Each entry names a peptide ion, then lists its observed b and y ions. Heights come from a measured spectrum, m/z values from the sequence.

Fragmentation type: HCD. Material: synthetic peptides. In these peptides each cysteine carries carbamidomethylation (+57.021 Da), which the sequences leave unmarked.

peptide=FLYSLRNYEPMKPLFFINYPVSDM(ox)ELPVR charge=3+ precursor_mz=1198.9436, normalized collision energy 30
175.119 [4.6] y1
261.160 [10.6] b2
371.240 [14.8] y3
424.223 [2.8] b3
484.324 [9.9] y4
511.255 [1.8] b4
579.795 [7.4] y10++
593.798 [2.0] b9++
613.367 [1.5] y5
642.325 [1.8] b10++
661.326 [2.9] y11++
760.402 [8.8] y6
771.892 [1.7] b12++
780.440 [5.3] b6
820.419 [12.2] b13++
875.429 [4.2] y7
876.961 [6.2] b14++
894.483 [4.9] b7
950.495 [5.8] b15++
962.461 [7.7] y8
1024.029 [6.3] b16++
1027.027 [8.3] y17++
1057.547 [10.9] b8
1061.530 [3.7] y9
1080.571 [9.1] b17++
1091.074 [3.9] y18++
1137.593 [13.7] b18++
1158.582 [77.5] y10
1186.589 [100.0] b9
1205.121 [11.9] y20++
1219.124 [15.2] b19++
1283.642 [4.4] b10
1321.646 [20.3] y11
1414.682 [30.4] b11
1418.214 [2.3] b23++
1435.689 [31.3] y12
1542.777 [24.3] b12
1542.788 [24.3] y25++
1548.773 [12.4] y13
1695.841 [8.1] y14

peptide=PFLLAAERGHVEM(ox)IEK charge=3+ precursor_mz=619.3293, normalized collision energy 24
147.113 [13.1] y1
245.128 [36.1] b2
358.213 [22.4] b3
471.297 [6.4] b4
536.275 [2.5] y4
542.334 [4.9] b5
546.801 [2.0] b10++
557.787 [4.2] y9++
622.309 [4.8] y10++
657.827 [19.7] y11++
660.857 [2.8] b12++
665.317 [2.4] y5
693.346 [52.1] y12++
734.374 [5.6] b13++
749.888 [58.0] y13++
764.386 [2.7] y6
790.916 [5.1] b14++
806.430 [100.0] y14++
855.438 [5.3] b15++
879.964 [34.0] y15++

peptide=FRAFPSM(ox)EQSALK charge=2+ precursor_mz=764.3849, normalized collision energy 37
147.113 [100.0] y1
260.197 [74.3] y2
304.177 [22.5] b2
331.234 [19.8] y3
375.214 [7.4] b3
418.266 [32.6] y4
491.726 [19.1] b8++
522.282 [92.0] b4
555.755 [10.2] b9++
599.271 [9.0] b10++
619.335 [10.1] b5
706.367 [26.9] b6
853.403 [29.2] b7
982.445 [31.5] b8
1006.487 [10.8] y9
1110.504 [7.4] b9
1197.536 [6.8] b10
1268.573 [23.5] b11

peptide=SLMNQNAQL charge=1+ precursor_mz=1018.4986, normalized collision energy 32
201.123 [83.1] b2
260.160 [38.8] y2
332.164 [44.6] b3
446.207 [56.9] b4
574.265 [95.9] b5
688.308 [30.8] b6
759.345 [100.0] b7

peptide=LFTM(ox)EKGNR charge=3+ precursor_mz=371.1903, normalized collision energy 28
175.119 [14.6] y1
261.160 [6.5] b2
346.183 [11.4] y3
375.682 [16.7] y6++
426.206 [78.4] y7++
474.278 [15.6] y4
499.740 [100.0] y8++
603.321 [22.0] y5
750.356 [10.2] y6

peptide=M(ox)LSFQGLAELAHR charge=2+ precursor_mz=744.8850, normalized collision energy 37
175.119 [44.6] y1
261.127 [89.9] b2
312.178 [22.1] y2
348.159 [27.0] b3
348.693 [0.6] y6++
383.215 [23.4] y3
405.235 [0.8] y7++
495.227 [1.4] b4
496.299 [34.8] y4
497.775 [0.7] y9++
614.825 [0.7] y11++
623.286 [0.9] b5
625.342 [20.6] y5
696.379 [50.9] y6
809.463 [19.2] y7
866.484 [100.0] y8
994.543 [44.9] y9
1106.555 [3.8] b10
1141.611 [38.4] y10
1228.643 [54.6] y11
1341.727 [4.3] y12